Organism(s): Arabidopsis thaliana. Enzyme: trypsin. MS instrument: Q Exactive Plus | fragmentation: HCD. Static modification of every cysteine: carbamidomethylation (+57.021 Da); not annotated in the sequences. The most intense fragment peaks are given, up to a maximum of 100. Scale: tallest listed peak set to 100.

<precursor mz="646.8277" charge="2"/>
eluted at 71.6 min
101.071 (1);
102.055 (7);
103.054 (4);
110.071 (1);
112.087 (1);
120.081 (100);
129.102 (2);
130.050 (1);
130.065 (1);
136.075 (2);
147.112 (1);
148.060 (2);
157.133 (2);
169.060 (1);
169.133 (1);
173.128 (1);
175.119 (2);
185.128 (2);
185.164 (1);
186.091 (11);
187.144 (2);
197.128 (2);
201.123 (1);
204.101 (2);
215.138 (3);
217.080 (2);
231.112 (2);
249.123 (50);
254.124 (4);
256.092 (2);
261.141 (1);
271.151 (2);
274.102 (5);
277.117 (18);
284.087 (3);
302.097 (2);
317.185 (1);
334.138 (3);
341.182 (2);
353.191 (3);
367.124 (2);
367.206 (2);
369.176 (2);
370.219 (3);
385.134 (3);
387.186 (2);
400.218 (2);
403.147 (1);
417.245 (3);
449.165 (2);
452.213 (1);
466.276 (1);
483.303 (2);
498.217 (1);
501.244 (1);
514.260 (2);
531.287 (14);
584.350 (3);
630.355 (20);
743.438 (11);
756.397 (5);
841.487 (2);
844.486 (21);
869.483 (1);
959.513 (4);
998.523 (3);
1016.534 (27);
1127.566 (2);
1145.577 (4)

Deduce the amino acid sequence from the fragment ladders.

Taking the precursor at m/z 646.8277 with its charge of 2+, we get a neutral mass of 1291.641 Da.

y series, read from the C-terminus, beginning at water plus a proton (19.018):
y1 148.060: +129.042 = E
y2 261.141: +113.081 = L/I
y3 417.245: +156.104 = R
y4 531.287: +114.042 = N
y5 630.355: +99.068 = V
y6 743.438: +113.083 = L/I
y7 844.486: +101.048 = T
y8 959.513: +115.027 = D
y9 1016.534: +57.021 = G
Delta (MH+ - last y): 276.11 = a gap that could be E + F

Here is the b series, read from the N-terminus and starting from a proton (1.007):
b2 277.117: +276.110 = a gap that could be E + F
b3 334.138: +57.021 = G
b4 449.165: +115.027 = D

These steps get as far as [276.110 Da]GDTLVNRLE, leaving the gaps open. L is written for L/I.

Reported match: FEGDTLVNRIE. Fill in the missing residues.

- FE: calculated 276.111, observed 276.110
Peptide mass: 1291.641 Da (calculated).

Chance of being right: 99%
Peak identities: [(148.060, "y1"), (261.141, "y2"), (417.245, "y3"), (531.287, "y4"), (630.355, "y5"), (743.438, "y6"), (844.486, "y7"), (959.513, "y8"), (1016.534, "y9"), (277.117, "b2"), (334.138, "b3"), (449.165, "b4"), (130.050, "y1-H2O"), (400.218, "y3-NH3"), (514.260, "y4-NH3"), (998.523, "y9-H2O"), (249.123, "a2"), (187.144, "internal-TL-CO"), (197.128, "internal-TL-H2O"), (215.138, "internal-TL"), (217.080, "internal-DT"), (256.092, "internal-GDT-H2O"), (271.151, "internal-NR"), (274.102, "internal-GDT"), (284.087, "internal-EGD-H2O"), (302.097, "internal-EGD"), (370.219, "internal-VNR"), (387.186, "internal-GDTL"), (403.147, "internal-EGDT"), (483.303, "internal-LVNR"), (102.055, "immonium E"), (112.087, "immonium R-NH3"), (120.081, "immonium F")]